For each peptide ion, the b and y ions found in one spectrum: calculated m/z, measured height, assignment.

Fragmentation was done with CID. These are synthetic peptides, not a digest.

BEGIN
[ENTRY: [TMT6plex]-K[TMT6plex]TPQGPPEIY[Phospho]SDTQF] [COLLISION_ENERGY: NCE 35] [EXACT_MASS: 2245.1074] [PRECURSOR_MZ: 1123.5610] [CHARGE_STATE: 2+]
mass | relative abundance | ion
582.8607 | 1 | b7++
587.4281 | 32 | b1
647.3820 | 14 | b8++
688.4758 | 46 | b2
703.9240 | 20 | b9++
785.5286 | 15 | b3
825.4388 | 24 | b10++
840.2811 | 3 | y6
868.9549 | 10 | b11++
913.5871 | 54 | b4
926.4683 | 100 | b12++
953.3652 | 10 | y7
970.6086 | 55 | b5
976.9922 | 19 | b13++
1041.0215 | 57 | b14++
1067.6614 | 23 | b6
1082.4078 | 8 | y8
1164.7141 | 8 | b7
1179.4606 | 5 | y9
1276.5133 | 29 | y10
1293.7567 | 28 | b8
1333.5348 | 28 | y11
1406.8408 | 17 | b9
1461.5934 | 3 | y12
1558.6461 | 35 | y13
1649.8705 | 2 | b10
1659.6938 | 13 | y14
1851.9294 | 1 | b12
END

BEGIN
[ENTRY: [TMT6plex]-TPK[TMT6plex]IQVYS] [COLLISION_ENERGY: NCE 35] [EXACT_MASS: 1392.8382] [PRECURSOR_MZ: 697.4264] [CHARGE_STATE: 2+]
mass | relative abundance | ion
331.2179 | 19 | b1
428.2707 | 1 | b2
449.8099 | 12 | b4++
513.8392 | 80 | b5++
532.3211 | 1 | y7++
563.3734 | 100 | b6++
644.9051 | 96 | b7++
785.5286 | 3 | b3
898.6126 | 4 | b4
1026.6711 | 4 | b5
1063.6349 | 49 | y7
1125.7396 | 3 | b6
END

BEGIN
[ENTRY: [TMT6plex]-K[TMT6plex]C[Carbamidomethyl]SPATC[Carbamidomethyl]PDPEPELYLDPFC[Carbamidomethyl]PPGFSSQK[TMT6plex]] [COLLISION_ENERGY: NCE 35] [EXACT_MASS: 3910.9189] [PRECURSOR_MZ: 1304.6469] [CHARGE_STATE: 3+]
mass | relative abundance | ion
376.2757 | 3 | y1
504.3343 | 3 | y2
538.8005 | 13 | y8++
587.4281 | 5 | b1
591.3663 | 5 | y3
618.8159 | 5 | y9++
678.3984 | 5 | y4
738.3730 | 45 | b9++
740.8765 | 16 | y11++
747.4587 | 3 | b2
825.4668 | 5 | y5
834.4908 | 3 | b3
851.4207 | 16 | b11++
854.9319 | 5 | y13++
882.4882 | 5 | y6
899.9470 | 3 | b12++
931.5435 | 3 | b4
936.4636 | 3 | y14++
964.4683 | 5 | b13++
979.5410 | 8 | y7
993.0056 | 11 | y15++
1002.5807 | 5 | b5
1021.0104 | 21 | b14++
1057.5270 | 13 | y16++
1076.5938 | 66 | y8
1102.5420 | 24 | b15++
1103.6283 | 13 | b6
1106.0533 | 21 | y17++
1159.0841 | 32 | b16++
1170.5746 | 8 | y18++
1216.5975 | 100 | b17++
1219.1010 | 45 | y19++
1236.6244 | 18 | y9
1263.6589 | 58 | b7
1265.1239 | 13 | b18++
1276.6145 | 24 | y20++
1325.1409 | 5 | y21++
1338.6581 | 5 | b19++
1383.6929 | 5 | y10
1405.1561 | 11 | y22++
1418.6735 | 42 | b20++
1467.1998 | 3 | b21++
1475.7386 | 45 | b9
1480.7456 | 92 | y11
1491.1986 | 8 | y24++
1515.7262 | 3 | b22++
1539.7250 | 8 | y25++
1544.2369 | 5 | b23++
1572.7915 | 3 | b10
1595.7726 | 29 | y12
1617.7711 | 8 | b24++
1661.2872 | 3 | b25++
1701.8341 | 18 | b11
1708.8566 | 8 | y13
1768.8325 | 5 | b27++
1871.9199 | 8 | y14
1985.0040 | 3 | y15
END

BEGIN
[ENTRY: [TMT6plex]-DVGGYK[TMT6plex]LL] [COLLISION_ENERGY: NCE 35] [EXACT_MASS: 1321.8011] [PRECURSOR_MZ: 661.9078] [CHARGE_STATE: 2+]
mass | relative abundance | ion
345.1971 | 49 | b1
444.2656 | 20 | b2
501.2870 | 10 | b3
539.8185 | 82 | b6++
558.3085 | 10 | b4
596.3605 | 100 | b7++
602.4438 | 13 | y3
721.3718 | 11 | b5
765.5072 | 8 | y4
822.5287 | 14 | y5
879.5501 | 56 | y6
978.6185 | 45 | y7
END

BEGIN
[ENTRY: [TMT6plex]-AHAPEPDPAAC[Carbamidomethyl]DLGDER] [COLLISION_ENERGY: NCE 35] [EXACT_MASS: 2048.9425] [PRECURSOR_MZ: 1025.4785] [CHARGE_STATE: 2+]
mass | relative abundance | ion
301.2073 | 2 | b1
304.1616 | 6 | y2
438.2662 | 11 | b2
509.3033 | 20 | b3
589.2940 | 13 | y5
704.3210 | 1 | y6
735.3987 | 12 | b5
864.3516 | 2 | y7
875.3785 | 5 | y16++
935.3887 | 2 | y8
938.4227 | 1 | b16++
947.4784 | 85 | b7
1103.4786 | 100 | y10
1115.5682 | 1 | b9
1186.6053 | 2 | b10
1315.5583 | 11 | y12
1461.6630 | 11 | b12
1541.6537 | 21 | y14
1612.6908 | 4 | y15
1746.7954 | 11 | b15
1749.7496 | 2 | y16
1875.8380 | 1 | b16
END

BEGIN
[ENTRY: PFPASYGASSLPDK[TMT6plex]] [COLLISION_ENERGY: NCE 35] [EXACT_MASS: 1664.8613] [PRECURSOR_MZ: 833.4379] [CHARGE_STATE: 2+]
mass | relative abundance | ion
376.2757 | 59 | y1
473.7740 | 12 | y7++
500.2504 | 12 | b5
588.3555 | 65 | y3
627.3324 | 18 | y10++
662.8510 | 6 | y11++
663.3137 | 12 | b6
701.4395 | 29 | y4
711.3773 | 100 | y12++
720.3351 | 24 | b7
784.9116 | 18 | y13++
788.4716 | 41 | y5
791.3723 | 35 | b8
875.5035 | 18 | y6
878.4043 | 6 | b9
946.5406 | 18 | y7
965.4363 | 6 | b10
1003.5621 | 18 | y8
1078.5204 | 18 | b11
1166.6255 | 6 | y9
1175.5731 | 12 | b12
1253.6575 | 6 | y10
1290.6001 | 18 | b13
END